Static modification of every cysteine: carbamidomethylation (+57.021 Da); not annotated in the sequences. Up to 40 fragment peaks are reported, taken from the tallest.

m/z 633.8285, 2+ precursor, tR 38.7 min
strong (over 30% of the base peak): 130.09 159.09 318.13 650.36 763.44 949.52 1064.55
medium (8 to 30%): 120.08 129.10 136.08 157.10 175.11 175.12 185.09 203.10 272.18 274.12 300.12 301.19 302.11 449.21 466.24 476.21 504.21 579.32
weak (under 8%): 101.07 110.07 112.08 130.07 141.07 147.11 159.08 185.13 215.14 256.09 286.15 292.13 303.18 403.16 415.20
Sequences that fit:
* TTDWIAIYQR, very high
Modified residues: none; Share of listed intensity explained: 82%; Neutral mass: 1265.642 Da; Residues the ladder does not order: none
Peak annotations:
  650.36 y5
  763.44 y6
  159.09 imm(W)
  318.13 b3
  1064.55 y8
  949.52 y7
  466.24 y3
  579.32 y4
  300.12 b3-H2O
  175.11 a2
  185.09 b2-H2O
  175.12 y1
  302.11 int(DW)
  203.10 b2
  274.12 int(DW-CO)
  476.21 a4
  504.21 b4
  136.08 imm(Y)
  449.21 y3-NH3
  303.18 y2
  286.15 y2-NH3
  292.13 int(YQ)
  415.20 int(DWI)
  101.07 imm(Q)
  403.16 int(TDW)
  185.13 int(IA)

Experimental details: Source species: Homo sapiens. Conditions of this sample: run type: fraction series; strain: MHCC97H; material: cells; health: hepatocellular carcinoma; method: Q Exactive, data-dependent LC-MS/MS. Tandem mass spectra were obtained by HCD.